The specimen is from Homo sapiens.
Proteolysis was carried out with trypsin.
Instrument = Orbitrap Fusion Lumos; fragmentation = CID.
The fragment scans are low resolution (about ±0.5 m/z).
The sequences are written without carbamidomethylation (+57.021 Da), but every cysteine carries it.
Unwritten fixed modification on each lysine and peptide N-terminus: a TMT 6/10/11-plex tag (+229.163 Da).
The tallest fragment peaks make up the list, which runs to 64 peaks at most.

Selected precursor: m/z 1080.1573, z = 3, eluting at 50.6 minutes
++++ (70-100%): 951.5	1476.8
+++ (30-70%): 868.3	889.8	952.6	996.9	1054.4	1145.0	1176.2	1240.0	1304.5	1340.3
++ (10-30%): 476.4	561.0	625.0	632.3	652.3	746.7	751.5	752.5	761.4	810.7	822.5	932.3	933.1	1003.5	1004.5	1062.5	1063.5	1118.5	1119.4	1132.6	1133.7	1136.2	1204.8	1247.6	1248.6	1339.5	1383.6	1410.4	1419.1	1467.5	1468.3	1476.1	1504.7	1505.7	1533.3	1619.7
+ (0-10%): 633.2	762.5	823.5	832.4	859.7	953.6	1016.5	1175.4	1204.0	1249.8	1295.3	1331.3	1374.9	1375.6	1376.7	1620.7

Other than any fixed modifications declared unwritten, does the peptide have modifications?
Negative.

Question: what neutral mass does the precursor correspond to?
In daltons, 3237.450, from (m/z − 1.00728) × 3.

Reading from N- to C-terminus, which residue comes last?
Arginine, symbol R.

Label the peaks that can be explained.
476.4: b7^2
625.0: b10^2
632.3: y6
633.2: y6+i
652.3: b4
746.7: b12^2
751.5: b5
752.5: b5+i
761.4: y7
762.5: y7+i
810.7: y15^2 or b13^2
822.5: b6
823.5: b6+i
832.4: y8
868.3: b14^2
932.3: b15^2
951.5: b7
952.6: b7+i
996.9: b16^2
1003.5: y10
1004.5: y10+i
1054.4: b17^2
1118.5: b18^2
1132.6: y11
1133.7: y11+i
1175.4: b19^2
1204.0: b20^2
1240.0: b21^2
1247.6: y12
1248.6: b10
1249.8: b10+i
1295.3: b22-H2O^2
1304.5: b22^2
1339.5: b23^2
1375.6: y13
1376.7: y13+i
1383.6: b24^2
1476.1: b26^2
1504.7: y14
1505.7: y14+i
1619.7: y15
1620.7: y15+i

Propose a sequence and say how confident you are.
STPHVAEPAENEQDEQDENGAEASADLR
ID confidence: very high
Alternative assignments: n/a

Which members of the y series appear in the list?
y6, y7, y8, y10, y11, y12, y13, y14 and y15.

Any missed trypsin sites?
No missed cleavages.

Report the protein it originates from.
Moesin (MSN, P26038), residues 468 to 495.